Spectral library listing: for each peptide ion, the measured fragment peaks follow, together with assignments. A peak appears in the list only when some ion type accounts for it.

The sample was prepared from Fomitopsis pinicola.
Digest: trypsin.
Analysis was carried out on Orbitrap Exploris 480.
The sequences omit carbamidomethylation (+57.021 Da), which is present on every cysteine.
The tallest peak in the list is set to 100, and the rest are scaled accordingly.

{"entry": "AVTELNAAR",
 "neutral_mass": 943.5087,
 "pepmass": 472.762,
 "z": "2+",
 "peaks": {"143.118": [100, "a(2)"], "774.408": [84, "y(7)"], "544.319": [48, "y(5)"], "171.112": [46, "b(2)"], "175.119": [31, "y(1)"], "673.362": [31, "y(6)"], "431.239": [23, "y(4)"], "254.151": [7, "b(3)-H2O"]}}
Estimated probability: 99%